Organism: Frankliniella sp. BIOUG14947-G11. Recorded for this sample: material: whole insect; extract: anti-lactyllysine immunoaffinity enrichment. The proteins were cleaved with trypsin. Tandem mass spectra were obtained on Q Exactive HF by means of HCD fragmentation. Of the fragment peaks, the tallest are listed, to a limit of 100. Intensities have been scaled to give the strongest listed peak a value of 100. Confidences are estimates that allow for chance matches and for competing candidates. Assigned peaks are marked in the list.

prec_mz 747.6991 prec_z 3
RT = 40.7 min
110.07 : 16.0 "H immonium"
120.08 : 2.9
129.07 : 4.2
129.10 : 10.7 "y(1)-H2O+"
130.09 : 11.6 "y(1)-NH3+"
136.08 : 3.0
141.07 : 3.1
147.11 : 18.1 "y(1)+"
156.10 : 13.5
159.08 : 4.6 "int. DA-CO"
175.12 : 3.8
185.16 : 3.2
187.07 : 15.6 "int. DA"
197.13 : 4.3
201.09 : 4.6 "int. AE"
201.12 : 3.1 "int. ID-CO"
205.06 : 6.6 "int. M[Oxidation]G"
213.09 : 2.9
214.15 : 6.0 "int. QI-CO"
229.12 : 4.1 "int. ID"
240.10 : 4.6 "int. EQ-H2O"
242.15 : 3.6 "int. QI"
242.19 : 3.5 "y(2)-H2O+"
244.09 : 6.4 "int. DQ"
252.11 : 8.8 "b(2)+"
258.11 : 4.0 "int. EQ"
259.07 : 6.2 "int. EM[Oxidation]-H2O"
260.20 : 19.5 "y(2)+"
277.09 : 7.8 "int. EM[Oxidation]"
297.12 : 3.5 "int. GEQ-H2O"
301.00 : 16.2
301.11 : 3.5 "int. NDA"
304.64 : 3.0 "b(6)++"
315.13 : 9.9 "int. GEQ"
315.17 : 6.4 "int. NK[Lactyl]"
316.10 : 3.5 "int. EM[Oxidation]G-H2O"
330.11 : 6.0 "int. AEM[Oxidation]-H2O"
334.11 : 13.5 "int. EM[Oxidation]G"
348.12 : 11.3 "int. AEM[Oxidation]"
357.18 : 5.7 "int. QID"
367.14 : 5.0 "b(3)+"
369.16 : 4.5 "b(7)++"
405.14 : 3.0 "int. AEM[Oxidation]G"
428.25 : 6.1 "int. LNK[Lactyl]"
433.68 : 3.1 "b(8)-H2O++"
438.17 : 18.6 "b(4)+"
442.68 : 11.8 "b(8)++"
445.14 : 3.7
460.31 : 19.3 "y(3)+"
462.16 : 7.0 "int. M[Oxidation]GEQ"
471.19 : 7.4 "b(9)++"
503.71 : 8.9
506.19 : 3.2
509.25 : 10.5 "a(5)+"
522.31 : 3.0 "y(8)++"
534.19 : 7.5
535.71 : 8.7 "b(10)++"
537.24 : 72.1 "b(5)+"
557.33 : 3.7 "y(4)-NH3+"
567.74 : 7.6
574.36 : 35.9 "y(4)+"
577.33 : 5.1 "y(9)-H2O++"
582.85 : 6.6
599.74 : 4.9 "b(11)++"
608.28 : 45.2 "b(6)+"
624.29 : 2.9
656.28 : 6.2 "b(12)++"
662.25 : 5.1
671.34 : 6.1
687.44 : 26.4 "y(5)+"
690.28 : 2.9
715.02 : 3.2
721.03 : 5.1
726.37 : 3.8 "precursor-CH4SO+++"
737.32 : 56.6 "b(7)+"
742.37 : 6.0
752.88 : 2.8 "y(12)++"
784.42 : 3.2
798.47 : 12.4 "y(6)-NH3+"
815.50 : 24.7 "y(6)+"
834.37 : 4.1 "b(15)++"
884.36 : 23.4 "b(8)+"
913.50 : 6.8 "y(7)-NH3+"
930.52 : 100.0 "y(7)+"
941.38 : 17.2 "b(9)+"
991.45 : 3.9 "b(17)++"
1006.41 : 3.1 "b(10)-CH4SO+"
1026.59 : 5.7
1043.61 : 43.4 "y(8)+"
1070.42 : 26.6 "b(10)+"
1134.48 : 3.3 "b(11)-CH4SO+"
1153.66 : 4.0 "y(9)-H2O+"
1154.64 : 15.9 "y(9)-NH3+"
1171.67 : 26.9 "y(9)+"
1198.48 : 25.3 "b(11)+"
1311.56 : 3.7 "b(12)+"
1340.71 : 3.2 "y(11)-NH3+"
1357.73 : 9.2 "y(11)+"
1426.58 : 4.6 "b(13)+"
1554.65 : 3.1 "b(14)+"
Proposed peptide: HNDAVAEM[Oxidation]GEQIDQLNK[Lactyl]LK
Est. probability: 90%
Molecular formula: C93H153N27O35S
Calculated monoisotopic mass: 2240.0743 Da
Error: +0.5 ppm
Share of listed intensity explained: 88%
Neutral mass: 2240.075 Da
Residues whose order the peaks leave open: H1-N2